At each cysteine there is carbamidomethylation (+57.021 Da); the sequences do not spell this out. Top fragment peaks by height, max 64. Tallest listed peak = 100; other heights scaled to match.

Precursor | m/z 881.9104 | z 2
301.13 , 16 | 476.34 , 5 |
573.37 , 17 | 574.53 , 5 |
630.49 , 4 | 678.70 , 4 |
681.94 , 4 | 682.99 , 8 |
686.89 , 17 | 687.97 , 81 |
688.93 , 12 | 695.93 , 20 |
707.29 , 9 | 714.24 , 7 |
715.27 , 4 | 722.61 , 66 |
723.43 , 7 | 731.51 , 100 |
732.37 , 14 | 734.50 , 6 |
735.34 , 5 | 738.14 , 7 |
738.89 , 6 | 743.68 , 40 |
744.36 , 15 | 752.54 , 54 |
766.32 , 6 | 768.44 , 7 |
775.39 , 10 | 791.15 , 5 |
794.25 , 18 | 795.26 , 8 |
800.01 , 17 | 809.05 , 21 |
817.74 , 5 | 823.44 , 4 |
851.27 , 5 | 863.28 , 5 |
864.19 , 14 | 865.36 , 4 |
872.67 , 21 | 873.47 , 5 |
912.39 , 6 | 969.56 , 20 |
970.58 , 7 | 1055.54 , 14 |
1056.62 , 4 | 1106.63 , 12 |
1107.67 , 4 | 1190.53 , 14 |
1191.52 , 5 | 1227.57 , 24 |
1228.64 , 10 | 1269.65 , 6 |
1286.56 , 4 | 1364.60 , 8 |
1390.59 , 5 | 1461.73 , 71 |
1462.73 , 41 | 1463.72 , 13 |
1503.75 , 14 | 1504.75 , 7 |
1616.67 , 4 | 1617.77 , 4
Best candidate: FEGCYHGHSDSLLIK
Estimated probability: 90%
Mods: only the fixed ones
Molecular formula: C78H115N21O24S
Calculated mass: 1761.8145 Da
Error: -4.7 ppm
Matched intensity: 27%
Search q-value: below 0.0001
Source protein: Glutamate-1-semialdehyde 2,1-aminomutase 1 (hemL1, A6QHK1)
Location: 140-154
Organism: Staphylococcus aureus
Observed mass: 1761.806 Da
Order not shown by the fragments: F1-E2, G3-C4, S9-D10, S11-L12
Peak assignments:
y5 573.37
y5 13C 574.53
b12^2+ 695.93
y13^2+ 744.36
b13^2+ 752.54
a6 766.32
y7 775.39
b6 794.25
b6 13C 795.26
a7 823.44
b7 851.27
y8 912.39
y9 969.56
y9 13C 970.58
y10 1106.63
y10 13C 1107.67
b10 1190.53
b10 13C 1191.52
y11 1269.65
b12 1390.59
b13 1503.75
b13 13C 1504.75
b14 1616.67
b14 13C 1617.77

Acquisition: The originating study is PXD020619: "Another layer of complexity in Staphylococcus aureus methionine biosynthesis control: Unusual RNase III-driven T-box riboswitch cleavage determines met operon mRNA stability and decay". The sample comes from Staphylococcus aureus subsp. aureus str. Newman. Digestion protease: trypsin. Spectra were acquired by CID fragmentation. Fragment tolerance: 0.5 m/z.